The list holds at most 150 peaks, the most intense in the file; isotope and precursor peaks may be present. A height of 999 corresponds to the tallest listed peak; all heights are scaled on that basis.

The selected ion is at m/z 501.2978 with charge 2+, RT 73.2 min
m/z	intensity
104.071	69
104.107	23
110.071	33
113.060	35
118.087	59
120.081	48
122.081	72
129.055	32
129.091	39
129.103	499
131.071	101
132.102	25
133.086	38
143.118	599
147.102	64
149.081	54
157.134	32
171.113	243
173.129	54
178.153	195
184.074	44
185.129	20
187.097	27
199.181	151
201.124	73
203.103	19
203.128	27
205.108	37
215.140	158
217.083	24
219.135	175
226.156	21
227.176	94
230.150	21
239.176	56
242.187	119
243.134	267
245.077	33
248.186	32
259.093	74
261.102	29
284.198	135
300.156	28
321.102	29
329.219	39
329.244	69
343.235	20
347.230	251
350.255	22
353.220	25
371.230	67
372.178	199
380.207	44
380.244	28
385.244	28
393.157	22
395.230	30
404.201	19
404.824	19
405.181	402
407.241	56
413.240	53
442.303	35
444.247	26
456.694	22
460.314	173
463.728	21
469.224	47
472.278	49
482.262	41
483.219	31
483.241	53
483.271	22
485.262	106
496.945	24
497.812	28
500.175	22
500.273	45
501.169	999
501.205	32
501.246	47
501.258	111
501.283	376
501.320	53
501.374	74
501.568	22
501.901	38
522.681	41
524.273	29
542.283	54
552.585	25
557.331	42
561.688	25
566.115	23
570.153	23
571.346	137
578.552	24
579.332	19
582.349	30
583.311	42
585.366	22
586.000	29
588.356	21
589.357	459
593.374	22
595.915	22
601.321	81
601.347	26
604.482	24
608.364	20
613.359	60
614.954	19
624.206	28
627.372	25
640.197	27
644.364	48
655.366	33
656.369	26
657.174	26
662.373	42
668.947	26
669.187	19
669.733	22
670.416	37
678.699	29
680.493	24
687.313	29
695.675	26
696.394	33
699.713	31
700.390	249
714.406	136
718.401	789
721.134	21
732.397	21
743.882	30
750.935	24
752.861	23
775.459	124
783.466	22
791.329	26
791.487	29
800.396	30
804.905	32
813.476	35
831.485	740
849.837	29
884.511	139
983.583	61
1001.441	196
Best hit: GLLEELKTV (99%)
PTMs: none
Monoisotopic mass: 1000.5805 Da
Cleavages seen: 7 of 8
Protein match: Stalled ribosome sensor GCN1 (GCN1, Q92616)
Residues: 603-611
Precursor neutral mass: 1000.581 Da
Annotated peaks: 118.09 = y(1), 219.14 = y(2), 347.23 = y(3), 460.31 = y(4), 589.36 = y(5), 718.40 = y(6), 831.49 = y(7), 171.11 = b(2), 284.20 = b(3), 413.24 = b(4), 542.28 = b(5), 655.37 = b(6), 783.47 = b(7), 884.51 = b(8), 201.12 = y(2)-H2O, 329.22 = y(3)-H2O, 442.30 = y(4)-H2O, 571.35 = y(5)-H2O, 700.39 = y(6)-H2O, 813.48 = y(7)-H2O, 407.24 = y(7)-H2O²⁺, 395.23 = b(4)-H2O, 524.27 = b(5)-H2O, 143.12 = a(2), 385.24 = a(4), 627.37 = a(6), 199.18 = int LL-CO, 215.14 = int LE-CO, 227.18 = int LL, 230.15 = int KT, 242.19 = int LK, 243.13 = int LE, 259.09 = int EE, 343.24 = int LKT, 353.22 = int ELK-H2O, 371.23 = int ELK, 372.18 = int LEE, 472.28 = int ELKT, 485.26 = int LLEE, 500.27 = int EELK, 656.37 = b(6)+i

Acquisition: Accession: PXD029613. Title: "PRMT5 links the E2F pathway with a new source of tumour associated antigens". In terms of species, the sample is from Homo sapiens. The spectra come from peptides that were not subjected to protease digestion. The mass spectrometer used for acquisition was Orbitrap Fusion Lumos.